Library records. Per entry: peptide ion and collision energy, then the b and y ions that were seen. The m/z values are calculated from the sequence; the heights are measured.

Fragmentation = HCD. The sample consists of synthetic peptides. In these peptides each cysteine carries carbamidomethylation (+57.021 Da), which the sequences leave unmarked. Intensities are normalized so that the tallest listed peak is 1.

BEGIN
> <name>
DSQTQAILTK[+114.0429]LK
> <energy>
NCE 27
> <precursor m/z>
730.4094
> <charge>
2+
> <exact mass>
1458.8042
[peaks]
1313.706 | 0.03 (b11+),
1129.694 | 0.59 (y9+),
1028.646 | 0.52 (y8+),
958.484 | 0.03 (b9+),
900.588 | 1.00 (y7+),
857.436 | 0.05 (b8+),
829.551 | 0.70 (y6+),
744.352 | 0.14 (b7+),
716.466 | 0.86 (y5+),
672.896 | 0.06 (y11++),
631.268 | 0.30 (b6+),
629.380 | 0.09 (y10++),
603.382 | 0.50 (y4+),
565.351 | 0.06 (y9++),
560.231 | 0.08 (b5+),
502.335 | 0.22 (y3+),
432.173 | 0.31 (b4+),
331.125 | 0.13 (b3+),
260.197 | 0.14 (y2+),
203.066 | 0.05 (b2+),
147.113 | 0.16 (y1+)
END

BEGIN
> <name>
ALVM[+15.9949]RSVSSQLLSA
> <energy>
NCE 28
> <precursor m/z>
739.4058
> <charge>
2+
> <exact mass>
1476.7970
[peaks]
1301.725 | 0.11 (b12+),
1194.615 | 0.04 (y11+),
1188.641 | 0.58 (b11+),
1075.556 | 0.63 (b10+),
1047.579 | 0.06 (y10+),
947.498 | 0.18 (b9+),
860.466 | 0.18 (b8+),
773.434 | 0.34 (b7+),
694.882 | 0.17 (b13++),
674.365 | 0.07 (b6+),
651.366 | 0.17 (b12++),
647.345 | 0.04 (y12++),
594.824 | 0.93 (b11++),
587.333 | 0.08 (b5+),
538.282 | 1.00 (b10++),
531.314 | 0.03 (y5+),
524.293 | 0.15 (y10++),
474.253 | 0.06 (b9++),
431.232 | 0.04 (b4+),
430.737 | 0.10 (b8++),
403.255 | 0.04 (y4+),
387.221 | 0.03 (b7++),
290.171 | 0.13 (y3+),
284.197 | 0.06 (b3+),
185.128 | 0.13 (b2+),
177.087 | 0.28 (y2+)
END

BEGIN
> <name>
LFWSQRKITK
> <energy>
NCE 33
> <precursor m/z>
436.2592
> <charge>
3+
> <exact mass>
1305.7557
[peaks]
1046.611 | 0.04 (y8+),
946.526 | 0.11 (b7+),
860.531 | 0.58 (y7+),
773.499 | 0.12 (y6+),
645.441 | 0.04 (y5+),
597.343 | 0.63 (y9++),
523.809 | 1.00 (y8++),
489.340 | 0.02 (y4+),
473.767 | 0.06 (b7++),
430.769 | 0.29 (y7++),
387.253 | 0.02 (y6++),
361.245 | 0.06 (y3+),
261.160 | 0.09 (b2+),
248.160 | 0.39 (y2+),
147.113 | 0.36 (y1+)
END

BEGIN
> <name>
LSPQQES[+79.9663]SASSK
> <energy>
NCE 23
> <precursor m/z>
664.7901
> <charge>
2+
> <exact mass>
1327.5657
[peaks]
1128.457 | 0.04 (y10+),
775.287 | 0.01 (y7+),
683.336 | 0.01 (b6+),
646.244 | 0.02 (y6+),
608.248 | 0.05 (y11++),
564.732 | 1.00 (y10++),
321.177 | 0.01 (y3+),
201.123 | 0.02 (b2+)
END

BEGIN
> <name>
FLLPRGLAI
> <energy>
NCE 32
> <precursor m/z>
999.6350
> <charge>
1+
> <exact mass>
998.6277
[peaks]
868.540 | 0.44 (b8+),
852.567 | 0.05 (y8+),
797.503 | 0.11 (b7+),
739.482 | 0.17 (y7+),
684.419 | 0.11 (b6+),
627.398 | 0.83 (b5+),
626.398 | 1.00 (y6+),
529.346 | 0.06 (y5+),
374.244 | 0.14 (b3+),
261.160 | 0.48 (b2+)
END